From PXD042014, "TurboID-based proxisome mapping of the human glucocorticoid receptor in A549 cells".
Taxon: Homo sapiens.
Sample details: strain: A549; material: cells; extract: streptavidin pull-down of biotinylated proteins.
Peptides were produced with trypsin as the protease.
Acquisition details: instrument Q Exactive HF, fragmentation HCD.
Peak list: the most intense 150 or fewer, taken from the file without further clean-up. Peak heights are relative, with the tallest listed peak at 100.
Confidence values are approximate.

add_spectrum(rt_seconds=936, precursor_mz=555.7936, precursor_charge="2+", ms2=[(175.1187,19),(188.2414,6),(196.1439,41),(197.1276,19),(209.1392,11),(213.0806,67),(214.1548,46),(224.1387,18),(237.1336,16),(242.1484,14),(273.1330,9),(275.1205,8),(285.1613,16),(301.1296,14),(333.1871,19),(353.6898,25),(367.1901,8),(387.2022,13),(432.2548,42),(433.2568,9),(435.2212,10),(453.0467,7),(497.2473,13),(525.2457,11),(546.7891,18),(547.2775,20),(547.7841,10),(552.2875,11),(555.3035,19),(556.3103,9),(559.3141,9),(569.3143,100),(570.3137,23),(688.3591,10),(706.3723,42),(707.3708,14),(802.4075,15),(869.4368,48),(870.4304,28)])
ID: QIYHHVTGR (confidence 0.99)
Modifications: none
Calculated mass: 1109.5730 Da
Intensity explained: 70%
Bonds covered: 6 of 8
Protein: Deoxyribose-phosphate aldolase (DERA, Q9Y315)
Residues: 300-308
Species: Homo sapiens
Observed mass: 1109.573 Da
Fragment assignments: y1 (175.1187), y3 (333.1871), y4 (432.2548), y5 (569.3143), y5++ (285.1613), y6 (706.3723), y6++ (353.6898), y7 (869.4368), y7++ (435.2212), b2 (242.1484), y5-NH3 (552.2875), y6-H2O (688.3591), b2-H2O (224.1387), b3-H2O (387.2022), b4-NH3 (525.2457), a2 (214.1548), precursor-H2O++ (546.7891), precursor-NH3++ (547.2775), internal-HV-CO (209.1392), internal-HV (237.1336), internal-YH-CO (273.1330), internal-YH (301.1296), y4 isotope (433.2568), precursor-NH3++ isotope (547.7841), y5 isotope (570.3137), y6 isotope (707.3708)